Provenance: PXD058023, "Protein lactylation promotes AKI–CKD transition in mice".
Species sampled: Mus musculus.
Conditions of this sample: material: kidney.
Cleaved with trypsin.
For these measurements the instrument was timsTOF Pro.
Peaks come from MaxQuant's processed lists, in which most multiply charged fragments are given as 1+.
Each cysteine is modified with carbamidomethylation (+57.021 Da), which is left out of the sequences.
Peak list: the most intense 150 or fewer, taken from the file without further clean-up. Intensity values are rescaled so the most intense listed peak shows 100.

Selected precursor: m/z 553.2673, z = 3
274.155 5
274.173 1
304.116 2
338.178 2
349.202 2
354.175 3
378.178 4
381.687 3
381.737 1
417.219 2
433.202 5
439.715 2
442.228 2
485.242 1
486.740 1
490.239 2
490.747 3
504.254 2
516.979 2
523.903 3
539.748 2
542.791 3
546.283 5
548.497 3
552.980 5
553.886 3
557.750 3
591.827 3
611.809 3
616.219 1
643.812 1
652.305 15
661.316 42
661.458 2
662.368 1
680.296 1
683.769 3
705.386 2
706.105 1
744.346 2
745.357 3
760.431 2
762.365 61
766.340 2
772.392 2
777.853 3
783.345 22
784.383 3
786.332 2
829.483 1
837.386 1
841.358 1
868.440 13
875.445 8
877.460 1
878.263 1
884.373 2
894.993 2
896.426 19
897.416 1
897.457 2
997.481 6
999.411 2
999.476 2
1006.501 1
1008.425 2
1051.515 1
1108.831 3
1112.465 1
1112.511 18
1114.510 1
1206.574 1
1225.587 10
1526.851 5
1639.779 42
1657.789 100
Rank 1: NK[+72.0211]HEAMITDLEER, moderate
Measured neutral mass: 1656.780 Da
Annotated peaks: y6 2+ at 381.687 | internal AMIT at 417.219 | y3 at 433.202 | b7-H2O 2+ at 439.715 | b8-H2O 2+ at 490.239 | y4 at 546.283 | b5 at 652.305 | y5 at 661.316 | y6-H2O at 744.346 | y6 at 762.365 | b6 at 783.345 | a7 at 868.440 | y7 at 875.445 | b7 at 896.426 | b8 at 997.481 | y8 at 1006.501 | b9 at 1112.511 | y10 at 1206.574 | b10 at 1225.587 | precursor at 1657.789